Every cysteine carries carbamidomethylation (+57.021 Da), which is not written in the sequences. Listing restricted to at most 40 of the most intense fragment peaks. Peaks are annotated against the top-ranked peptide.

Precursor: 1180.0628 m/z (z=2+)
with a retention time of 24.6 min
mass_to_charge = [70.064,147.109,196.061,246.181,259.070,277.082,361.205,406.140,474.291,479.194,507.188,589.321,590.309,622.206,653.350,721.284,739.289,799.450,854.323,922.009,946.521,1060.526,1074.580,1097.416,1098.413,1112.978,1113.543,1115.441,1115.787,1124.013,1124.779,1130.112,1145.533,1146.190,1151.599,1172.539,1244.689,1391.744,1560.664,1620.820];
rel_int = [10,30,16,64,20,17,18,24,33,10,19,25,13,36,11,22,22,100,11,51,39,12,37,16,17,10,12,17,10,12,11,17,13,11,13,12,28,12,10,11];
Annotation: 246.181 (y2 +VK), 361.205 (y3 +D), 474.291 (y4 +L), 589.321 (y5 +D), 799.450 (y7 +PL), 946.521 (y8 +F), 1074.580 (y9 +Q), 1244.689 (y11 +GI), 1391.744 (y12 +F), 1620.820 (y14 +DN), 277.082 (b2 +EM[Oxidation]), 739.289 (b6), 854.323 (b7 +D), 1115.441 (b9 +NF), 1560.664 (b13), 259.070 (b2-H2O), 406.140 (b3-H2O), 507.188 (b4-H2O), 622.206 (b5-H2O), 721.284 (b6-H2O), 1097.416 (b9-H2O), 1098.413 (b9-NH3), 653.350 (int. PLDLDV), 70.064 (P immonium)
Peptide call: EM[Oxidation]FTDVDNFGIQFPLDLDVK (confidence 99%)
Mods: oxidation on M2
Calculated monoisotopic mass: 2358.1090 Da
Precursor error: +0.9 ppm
Matched intensity: 71%
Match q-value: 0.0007
Residues the ladder does not order: E1-M2, F3-V6, G10-I11, P14-L15, V19-K20

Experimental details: In terms of species, the sample is from Sus scrofa domesticus. Sample details: strain: Large White x Landrace crossbred sows; time: day 6 after onset of estrus or insemination; method: Agilent 6550 Q-TOF, reversed-phase C18, positive ESI, auto MS/MS. The sample was digested using trypsin. Dissociation method: CID.